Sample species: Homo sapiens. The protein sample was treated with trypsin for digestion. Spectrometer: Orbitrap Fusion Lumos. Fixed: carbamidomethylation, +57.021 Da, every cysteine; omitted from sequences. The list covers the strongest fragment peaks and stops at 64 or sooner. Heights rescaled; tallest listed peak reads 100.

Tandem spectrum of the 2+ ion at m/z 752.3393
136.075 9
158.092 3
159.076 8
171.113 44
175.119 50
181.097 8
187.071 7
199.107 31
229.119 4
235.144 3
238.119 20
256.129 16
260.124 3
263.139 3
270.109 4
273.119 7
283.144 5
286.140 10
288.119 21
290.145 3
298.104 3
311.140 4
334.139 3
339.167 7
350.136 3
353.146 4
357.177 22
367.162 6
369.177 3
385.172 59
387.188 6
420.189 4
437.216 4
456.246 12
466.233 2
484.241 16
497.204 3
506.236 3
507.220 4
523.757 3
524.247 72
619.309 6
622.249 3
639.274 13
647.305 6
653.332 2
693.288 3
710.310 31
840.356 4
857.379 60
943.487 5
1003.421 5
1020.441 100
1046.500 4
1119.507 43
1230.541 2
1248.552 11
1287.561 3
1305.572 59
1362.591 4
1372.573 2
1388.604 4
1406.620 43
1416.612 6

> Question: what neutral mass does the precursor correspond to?
Computed: 1502.664 Da. Method: (m/z − 1.00728) × 2.

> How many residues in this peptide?
Number of residues: 13.

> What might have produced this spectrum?
PTGEVYFADSFDR (99%)

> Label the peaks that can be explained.
175.119: y1; 290.145: y2; 437.216: y3; 524.247: y4; 639.274: y5; 710.310: y6; 857.379: y7; 1020.441: y8; 1119.507: y9; 1248.552: y10; 1305.572: y11; 1406.620: y12; 199.107: b2; 256.129: b3; 385.172: b4; 484.241: b5; 647.305: b6; 158.092: y1-NH3; 273.119: y2-NH3; 420.189: y3-NH3; 506.236: y4-H2O; 507.220: y4-NH3; 622.249: y5-NH3; 693.288: y6-NH3; 840.356: y7-NH3; 1003.421: y8-NH3; 1230.541: y10-H2O; 1287.561: y11-H2O; 1388.604: y12-H2O; 181.097: b2-H2O; 238.119: b3-H2O; 367.162: b4-H2O; 466.233: b5-H2O; 171.113: a2; 357.177: a4; 456.246: a5; 619.309: a6; 159.076: int(TG); 187.071: int(GE); 229.119: int(EV); 235.144: int(VY-CO); 263.139: int(VY); 270.109: int(TGE-H2O); 283.144: int(YF-CO); 286.140: int(GEV); 288.119: int(TGE); 311.140: int(YF); 334.139: int(FAD); 350.136: int(DSF); 387.188: int(TGEV); 497.204: int(YFAD); 136.075: immonium Y

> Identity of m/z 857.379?
m/z 857.379 corresponds to y7, i.e. the last 7 residues (FADSFDR), charge 1+.

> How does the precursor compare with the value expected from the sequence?
m/z (calc) = 752.3412; error = -2.5 ppm.

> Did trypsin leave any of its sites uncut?
None were missed.